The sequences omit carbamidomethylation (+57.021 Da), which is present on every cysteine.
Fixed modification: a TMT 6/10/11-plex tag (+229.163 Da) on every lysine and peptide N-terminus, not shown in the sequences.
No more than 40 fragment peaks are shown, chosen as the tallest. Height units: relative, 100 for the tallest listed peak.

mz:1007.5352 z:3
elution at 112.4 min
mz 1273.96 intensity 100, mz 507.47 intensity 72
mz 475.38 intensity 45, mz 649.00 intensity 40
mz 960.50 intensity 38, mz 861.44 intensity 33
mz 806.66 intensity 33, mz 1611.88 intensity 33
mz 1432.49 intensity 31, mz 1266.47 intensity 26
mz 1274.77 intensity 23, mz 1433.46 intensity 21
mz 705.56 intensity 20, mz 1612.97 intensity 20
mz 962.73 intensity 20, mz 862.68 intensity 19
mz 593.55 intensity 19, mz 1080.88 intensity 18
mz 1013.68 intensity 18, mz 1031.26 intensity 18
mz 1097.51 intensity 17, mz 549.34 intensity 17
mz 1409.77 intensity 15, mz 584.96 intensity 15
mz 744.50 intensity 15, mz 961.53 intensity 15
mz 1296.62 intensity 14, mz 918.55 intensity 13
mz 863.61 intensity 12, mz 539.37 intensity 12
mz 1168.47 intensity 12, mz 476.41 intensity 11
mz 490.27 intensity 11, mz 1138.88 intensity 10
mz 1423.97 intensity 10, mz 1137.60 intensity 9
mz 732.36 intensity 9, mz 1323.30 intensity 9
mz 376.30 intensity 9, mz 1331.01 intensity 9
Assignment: MEGGGAEVHAQLPSLEGDLRGPDVK (almost certain)
Modified residues: only the fixed ones
Formula: C124[13C]8H216N34[15N]2O42S
Calculated monoisotopic mass: 3019.5803 Da
Matched intensity: 82%
Bonds covered: 14 of 24
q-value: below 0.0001
Source protein: Neuroblast differentiation-associated protein AHNAK (AHNAK, Q09666)
Identified fragments:
mz,ion
376.30,y1
475.38,y2
476.41,y2 isotope
490.27,b2
507.47,y7^2+
549.34,b9^2+
584.96,b10^2+
593.55,y9^2+
649.00,b11^2+
705.56,b12^2+
732.36,b6
744.50,y5
806.66,y13^2+
861.44,b7
960.50,b8
961.53,b8 isotope
962.73,y16^2+
1013.68,y7
1031.26,y17^2+
1080.88,y18^2+
1097.51,b9
1168.47,b10
1266.47,y23^2+
1273.96,b23^2+
1296.62,b11
1323.30,b24^2+
1331.01,y24^2+
1409.77,b12
1611.88,y13
1612.97,y13 isotope

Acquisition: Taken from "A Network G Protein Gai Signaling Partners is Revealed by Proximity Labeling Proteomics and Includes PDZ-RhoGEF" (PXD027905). The sample comes from Homo sapiens. Digestion protease: trypsin. Acquisition details: instrument Orbitrap Fusion, fragmentation CID. Fragment masses are of low resolution, good to about 0.5 m/z.